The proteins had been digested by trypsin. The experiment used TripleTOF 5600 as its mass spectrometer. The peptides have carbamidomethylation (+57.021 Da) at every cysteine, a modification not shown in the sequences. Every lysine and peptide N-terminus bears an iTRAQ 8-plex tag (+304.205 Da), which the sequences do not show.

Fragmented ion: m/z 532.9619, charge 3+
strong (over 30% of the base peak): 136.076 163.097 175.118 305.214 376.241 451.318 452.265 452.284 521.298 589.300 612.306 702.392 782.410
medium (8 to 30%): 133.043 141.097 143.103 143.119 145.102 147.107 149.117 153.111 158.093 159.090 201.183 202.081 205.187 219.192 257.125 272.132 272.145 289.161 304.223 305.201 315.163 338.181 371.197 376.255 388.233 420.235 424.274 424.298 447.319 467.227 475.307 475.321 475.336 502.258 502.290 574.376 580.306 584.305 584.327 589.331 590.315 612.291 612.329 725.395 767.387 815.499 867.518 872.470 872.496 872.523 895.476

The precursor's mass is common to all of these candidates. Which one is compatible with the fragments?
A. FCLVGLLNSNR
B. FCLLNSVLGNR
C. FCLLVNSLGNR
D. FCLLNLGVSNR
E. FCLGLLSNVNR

Chosen: E (FCLGLLSNVNR). Series b and y, matched ions: 6 for A, 6 for B, 6 for C, 6 for D and 10 for E.

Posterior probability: 0.99
Ions assigned: immonium C(cam) = 133.04 | y1-NH3 = 158.09 | y1 = 175.12 | y2-NH3 = 272.13 | y2 = 289.16 | intact tag = 305.21 | LSN internal = 315.16 | y3-NH3 = 371.20 | y3 = 388.23 | b1 = 452.28 | a2 = 584.33 | y5 = 589.30 | b2 = 612.31 | y6 = 702.39 | b3 = 725.40 | b4 = 782.41 | y8 = 872.50